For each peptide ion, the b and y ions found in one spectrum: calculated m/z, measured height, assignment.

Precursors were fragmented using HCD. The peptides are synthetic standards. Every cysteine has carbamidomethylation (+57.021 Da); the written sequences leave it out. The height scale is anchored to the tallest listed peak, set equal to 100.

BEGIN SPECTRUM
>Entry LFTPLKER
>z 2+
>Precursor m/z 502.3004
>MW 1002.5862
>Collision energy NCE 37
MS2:
175.119; I=32 y1
261.160; I=27 b2
273.174; I=1 y4 2+
304.162; I=4 y2
321.700; I=31 y5 2+
362.207; I=3 b3
372.224; I=12 y6 2+
432.257; I=16 y3
545.341; I=19 y4
642.393; I=100 y5
743.441; I=42 y6
890.509; I=16 y7
END SPECTRUM

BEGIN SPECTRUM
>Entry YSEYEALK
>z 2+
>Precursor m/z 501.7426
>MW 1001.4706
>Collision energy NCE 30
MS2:
147.113; I=27 y1
251.103; I=19 b2
260.197; I=14 y2
331.234; I=15 y3
380.145; I=4 b3
460.277; I=9 y4
623.340; I=29 y5
752.383; I=55 y6
839.415; I=100 y7
END SPECTRUM

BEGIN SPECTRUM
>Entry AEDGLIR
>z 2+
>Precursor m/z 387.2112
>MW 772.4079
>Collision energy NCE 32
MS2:
175.119; I=20 y1
201.087; I=19 b2
288.203; I=15 y2
401.287; I=4 y3
458.309; I=59 y4
573.336; I=100 y5
702.378; I=17 y6
END SPECTRUM

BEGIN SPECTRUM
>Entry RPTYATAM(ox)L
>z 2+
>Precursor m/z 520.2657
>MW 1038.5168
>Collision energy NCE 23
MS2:
132.102; I=14 y1
254.161; I=4 b2
279.137; I=53 y2
345.682; I=2 b6 2+
350.174; I=11 y3
355.209; I=2 b3
381.201; I=28 b7 2+
451.222; I=6 y4
454.718; I=80 b8 2+
518.272; I=7 b4
522.259; I=3 y5
589.309; I=16 b5
690.357; I=24 b6
761.394; I=100 b7
908.429; I=40 b8
END SPECTRUM

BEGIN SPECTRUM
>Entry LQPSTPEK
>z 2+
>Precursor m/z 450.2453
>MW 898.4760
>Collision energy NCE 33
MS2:
147.113; I=16 y1
242.150; I=26 b2
276.155; I=3 y2
329.674; I=8 y6 2+
373.208; I=64 y3
474.256; I=14 y4
561.288; I=8 y5
658.341; I=100 y6
END SPECTRUM